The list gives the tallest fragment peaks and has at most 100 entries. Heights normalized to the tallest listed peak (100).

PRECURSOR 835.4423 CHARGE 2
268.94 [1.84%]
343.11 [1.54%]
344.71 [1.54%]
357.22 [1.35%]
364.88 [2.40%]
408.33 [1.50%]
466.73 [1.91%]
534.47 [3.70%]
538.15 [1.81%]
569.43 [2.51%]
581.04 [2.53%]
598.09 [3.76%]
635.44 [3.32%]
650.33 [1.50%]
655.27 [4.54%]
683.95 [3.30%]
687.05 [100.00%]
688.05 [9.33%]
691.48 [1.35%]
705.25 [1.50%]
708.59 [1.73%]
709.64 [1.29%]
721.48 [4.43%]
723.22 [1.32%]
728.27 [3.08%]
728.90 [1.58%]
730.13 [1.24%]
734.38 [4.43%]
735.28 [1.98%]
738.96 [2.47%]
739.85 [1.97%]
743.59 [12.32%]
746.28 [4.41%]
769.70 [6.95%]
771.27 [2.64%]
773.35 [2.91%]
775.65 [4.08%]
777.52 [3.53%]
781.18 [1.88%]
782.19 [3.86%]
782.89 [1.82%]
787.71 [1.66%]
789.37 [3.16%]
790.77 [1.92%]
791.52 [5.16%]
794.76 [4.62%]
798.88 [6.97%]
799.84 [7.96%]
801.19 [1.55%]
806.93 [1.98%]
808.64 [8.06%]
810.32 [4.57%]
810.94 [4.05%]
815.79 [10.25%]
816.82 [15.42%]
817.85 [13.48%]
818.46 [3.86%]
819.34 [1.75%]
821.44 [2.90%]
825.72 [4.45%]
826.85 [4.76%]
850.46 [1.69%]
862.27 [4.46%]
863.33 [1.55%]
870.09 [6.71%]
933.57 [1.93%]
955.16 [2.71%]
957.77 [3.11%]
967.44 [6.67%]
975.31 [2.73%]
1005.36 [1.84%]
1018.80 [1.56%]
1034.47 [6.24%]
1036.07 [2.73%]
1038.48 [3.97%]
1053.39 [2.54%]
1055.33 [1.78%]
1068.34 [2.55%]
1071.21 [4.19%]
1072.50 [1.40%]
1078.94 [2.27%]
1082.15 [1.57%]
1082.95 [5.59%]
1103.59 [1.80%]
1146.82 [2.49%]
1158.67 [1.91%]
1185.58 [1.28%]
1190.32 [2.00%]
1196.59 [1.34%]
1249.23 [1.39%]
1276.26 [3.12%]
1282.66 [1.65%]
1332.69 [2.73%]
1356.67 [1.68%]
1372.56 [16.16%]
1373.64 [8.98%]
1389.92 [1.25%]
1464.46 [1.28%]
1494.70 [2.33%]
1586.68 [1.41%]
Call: AIIPGQDIQVTTDNGK (high, 99%)
PTMs: none | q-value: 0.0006 | Taxon: Ceratopteris richardii | Precursor neutral mass: 1668.870 Da | Order taken from the database: P4-I8, T11-K16
Assigned peaks: 635.44: y6, 687.05: y13++, 734.38: y7, 735.28: y7 isotope, 743.59: y14++, 799.84: y15++, 808.64: b8, 862.27: y8, 863.33: y8 isotope, 1372.56: y13, 1373.64: y13 isotope

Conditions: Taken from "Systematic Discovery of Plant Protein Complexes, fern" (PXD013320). Sample species: Ceratopteris richardii. Sample conditions: run type: fraction series; material: frond extract; extract: native extract, size exclusion chromatography. Proteins were subjected to digestion with trypsin. The experiment used Orbitrap Fusion as its mass spectrometer. Fragment tolerance: 0.5 m/z.